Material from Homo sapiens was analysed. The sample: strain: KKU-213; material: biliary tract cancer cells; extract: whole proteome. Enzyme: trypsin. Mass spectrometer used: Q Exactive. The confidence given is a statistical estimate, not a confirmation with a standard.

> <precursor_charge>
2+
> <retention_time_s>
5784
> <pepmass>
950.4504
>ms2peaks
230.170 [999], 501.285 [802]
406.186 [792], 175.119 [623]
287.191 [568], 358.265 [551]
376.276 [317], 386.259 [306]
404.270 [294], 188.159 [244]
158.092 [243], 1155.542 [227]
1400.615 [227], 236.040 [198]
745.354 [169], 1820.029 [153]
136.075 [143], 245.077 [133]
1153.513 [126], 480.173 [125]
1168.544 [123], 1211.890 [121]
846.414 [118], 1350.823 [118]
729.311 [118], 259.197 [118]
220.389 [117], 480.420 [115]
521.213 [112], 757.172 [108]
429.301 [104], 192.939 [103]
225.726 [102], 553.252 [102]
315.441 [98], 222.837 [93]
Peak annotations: 136.075 -> immonium Y, 158.092 -> y(1)-NH3, 175.119 -> y(1), 230.170 -> tag ion, 245.077 -> internal N(deam)E, 259.197 -> a(1), 287.191 -> b(1), 358.265 -> a(2), 386.259 -> b(2), 406.186 -> y(3), 501.285 -> b(3), 521.213 -> y(4), 745.354 -> b(5), 1153.513 -> b(9), 1155.542 -> y(10)
Proposed sequence: (tmt)-GVN(deam)EDTYSGILDC(cam)AR - high
Calculated monoisotopic mass: 1898.8883 Da
Error: -1.1 ppm
Explained intensity: 66%
Protein: Mitochondrial glutamate carrier 1 (SLC25A22, Q9H936)
Position in protein: 259-273
Species: Homo sapiens
Measured neutral mass: 1898.886 Da